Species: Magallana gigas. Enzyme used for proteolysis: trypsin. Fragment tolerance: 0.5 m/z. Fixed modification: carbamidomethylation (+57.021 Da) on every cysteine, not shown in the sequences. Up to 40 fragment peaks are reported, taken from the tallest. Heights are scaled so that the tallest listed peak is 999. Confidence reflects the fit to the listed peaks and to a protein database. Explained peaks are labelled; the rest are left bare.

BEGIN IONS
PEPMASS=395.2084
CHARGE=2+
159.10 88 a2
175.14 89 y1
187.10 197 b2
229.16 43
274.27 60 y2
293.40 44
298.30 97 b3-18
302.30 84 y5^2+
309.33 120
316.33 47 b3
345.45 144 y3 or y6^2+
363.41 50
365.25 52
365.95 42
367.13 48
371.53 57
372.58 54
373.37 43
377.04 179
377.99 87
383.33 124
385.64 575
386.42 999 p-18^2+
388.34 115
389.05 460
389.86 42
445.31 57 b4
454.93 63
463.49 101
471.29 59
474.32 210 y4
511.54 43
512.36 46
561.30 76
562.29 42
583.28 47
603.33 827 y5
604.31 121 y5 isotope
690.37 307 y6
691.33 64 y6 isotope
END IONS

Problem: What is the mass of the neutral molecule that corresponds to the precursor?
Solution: Neutral mass: 788.402 Da; formula: (m/z − 1.00728) × 2.

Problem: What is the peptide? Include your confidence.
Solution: VSEEAVR
Reliability: 98%
Also possible: none close

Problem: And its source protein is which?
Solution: Shootin-1 (A0A8W8ISG6), residues 208 to 214 (not unique: other genes encoding it, 7).

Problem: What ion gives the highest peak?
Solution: The peak at m/z 386.42 belongs to p-18^2+, i.e. the whole peptide after loss of water.